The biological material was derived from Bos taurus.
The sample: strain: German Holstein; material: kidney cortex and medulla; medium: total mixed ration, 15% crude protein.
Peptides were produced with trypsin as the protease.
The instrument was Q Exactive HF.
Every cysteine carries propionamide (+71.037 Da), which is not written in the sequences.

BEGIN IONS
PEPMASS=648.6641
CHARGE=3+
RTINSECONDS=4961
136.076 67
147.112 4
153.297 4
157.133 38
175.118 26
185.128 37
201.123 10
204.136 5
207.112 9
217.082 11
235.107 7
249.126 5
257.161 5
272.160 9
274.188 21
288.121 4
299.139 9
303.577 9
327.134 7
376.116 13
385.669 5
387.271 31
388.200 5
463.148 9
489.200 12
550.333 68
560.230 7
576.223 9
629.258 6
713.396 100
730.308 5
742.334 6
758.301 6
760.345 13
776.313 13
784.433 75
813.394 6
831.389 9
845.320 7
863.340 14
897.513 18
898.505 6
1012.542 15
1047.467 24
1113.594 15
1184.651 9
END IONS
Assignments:
y_1 +R 175.12
y_2 +V 274.19
y_3 +L 387.27
y_4 +Y 550.33
y_5 +Y 713.40
y_6 +A 784.43
y_7 +L 897.51
y_8 +D 1012.54
y_9 +T 1113.59
b_2 +AL 185.13
b_3 +S 272.16
b_7 760.35
b_8 +A 831.39
b_10 +TD 1047.47
y_2-NH3 257.16
b_6-H2O 629.26
b_7-H2O 742.33
a_2 157.13
int(LS) 201.12
int(AY-CO) 207.11
int(TD) 217.08
int(AY) 235.11
int(YY-CO) 299.14
int(YY) 327.13
int(PDM[+31.9898]) 376.12
int(SPDM[+31.9898]) 463.15
int(PDM[+31.9898]L) 489.20
immonium Y 136.08
Likeliest peptide: ALSPDM[+31.9898]LATDLAYYLVR
Confidence in the match: 85%
Could also be: nothing close
Elemental formula: C87H138N20O28S
Calculated monoisotopic mass: 1942.9710 Da
Error: -0.3 ppm
Matched intensity: 85%
Backbone bonds with an ion: 12 of 16
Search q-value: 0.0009
Source protein: Argininosuccinate lyase (ASL, Q3SZJ0)
Location: 363-379
Organism: Bos taurus
Observed mass: 1942.970 Da
Order taken from the database: A1-L2, P4-L7